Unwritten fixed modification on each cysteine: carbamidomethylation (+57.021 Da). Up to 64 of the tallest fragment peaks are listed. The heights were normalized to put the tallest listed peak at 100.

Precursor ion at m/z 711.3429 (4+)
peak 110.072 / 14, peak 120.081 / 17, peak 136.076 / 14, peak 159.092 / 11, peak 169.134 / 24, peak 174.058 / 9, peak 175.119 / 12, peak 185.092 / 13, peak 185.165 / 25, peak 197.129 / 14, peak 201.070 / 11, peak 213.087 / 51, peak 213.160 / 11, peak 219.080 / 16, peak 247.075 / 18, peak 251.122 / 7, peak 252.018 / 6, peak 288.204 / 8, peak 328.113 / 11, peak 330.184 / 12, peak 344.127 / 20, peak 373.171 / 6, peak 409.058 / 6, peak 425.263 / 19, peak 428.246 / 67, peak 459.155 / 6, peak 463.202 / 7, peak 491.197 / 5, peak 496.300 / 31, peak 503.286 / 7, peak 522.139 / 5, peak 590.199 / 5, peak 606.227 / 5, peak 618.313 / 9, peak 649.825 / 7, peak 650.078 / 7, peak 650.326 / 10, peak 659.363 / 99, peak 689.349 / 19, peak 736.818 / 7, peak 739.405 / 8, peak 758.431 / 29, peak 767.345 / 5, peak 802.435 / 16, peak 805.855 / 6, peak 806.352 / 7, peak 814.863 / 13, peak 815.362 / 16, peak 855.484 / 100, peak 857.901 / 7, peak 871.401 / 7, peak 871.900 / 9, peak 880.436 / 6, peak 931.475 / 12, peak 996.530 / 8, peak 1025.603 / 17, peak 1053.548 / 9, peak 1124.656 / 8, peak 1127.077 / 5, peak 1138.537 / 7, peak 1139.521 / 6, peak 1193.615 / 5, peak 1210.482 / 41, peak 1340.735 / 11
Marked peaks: 110.072 is imm(H), 120.081 is imm(F), 136.076 is imm(Y), 159.092 is imm(W), 169.134 is int. PV-CO, 175.119 is y1, 185.092 is int. DP-CO, 197.129 is int. PV, 213.087 is int. DP, 219.080 is a2, 247.075 is b2, 288.204 is y2, 328.113 is int. DPD, 330.184 is y5++, 344.127 is b3, 373.171 is int. SEVG, 425.263 is y3, 428.246 is y7++, 459.155 is b4, 491.197 is int. PDMF, 496.300 is y4, 590.199 is b5, 649.825 is y23++++, 650.078 is y23++++ isotope, 650.326 is y23++++ 2nd isotope, 659.363 is y5, 739.405 is y13++, 758.431 is y6, 855.484 is y7, 996.530 is y18++, 1053.548 is y19++, 1124.656 is y10, 1127.077 is y20++, 1340.735 is y12
Proposed peptide: MDPDMFNGSIAWHSEVGLPVYAHIR
P(correct): 99%
Modifications: none
Theoretical neutral mass: 2841.3367 Da
Mass error: +2.0 ppm
Protein's organism: Homo sapiens
Precursor neutral mass: 2841.342 Da
Order taken from the database: M1-D2, G8-W12, S14-E15, V16-L18

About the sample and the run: The specimen is from Homo sapiens. Enzyme: trypsin. Fragmentation technique: HCD.